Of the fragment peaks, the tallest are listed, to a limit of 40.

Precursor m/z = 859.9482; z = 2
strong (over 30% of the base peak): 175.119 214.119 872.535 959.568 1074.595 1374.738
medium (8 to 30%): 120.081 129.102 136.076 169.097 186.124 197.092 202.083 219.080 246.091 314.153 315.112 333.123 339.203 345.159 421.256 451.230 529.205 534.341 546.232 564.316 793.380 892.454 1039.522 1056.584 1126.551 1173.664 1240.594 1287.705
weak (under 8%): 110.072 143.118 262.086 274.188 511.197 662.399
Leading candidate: VNMSNVDSPLQIFVR
Certainty: 0.99
Alternatives: -
Share of listed intensity explained: 79%
Cleavages seen: 12 of 14
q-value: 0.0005
Stretches of unproven order: V1-N2, P9-L10
Peak labels:
ion	m/z
F immonium	120.081
y(1)	175.119
a(2)	186.124
b(2)-NH3	197.092
internal-SN	202.083
b(2)	214.119
internal-MS	219.080
internal-NM	246.091
y(2)	274.188
internal-NMS-H2O	315.112
internal-NMS	333.123
internal-PLQ	339.203
b(3)	345.159
y(3)	421.256
b(5)-NH3	529.205
y(4)	534.341
b(5)	546.232
y(5)	662.399
y(7)	872.535
y(8)	959.568
y(9)-H2O	1056.584
y(9)	1074.595
y(10)	1173.664
y(11)	1287.705
y(12)	1374.738

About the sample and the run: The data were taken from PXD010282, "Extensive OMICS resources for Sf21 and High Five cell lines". Species listed for the study: Spodoptera frugiperda and Trichoplusia ni. Sample details: strain: Sf21; material: cells; extract: tryptic peptides, high pH reversed-phase prefractionated; method: MaxQuant Andromeda peak list, HCD FTMS. The proteins underwent trypsin digestion. The peak lists were processed by MaxQuant, which moves fragments of known charge to their 1+ m/z.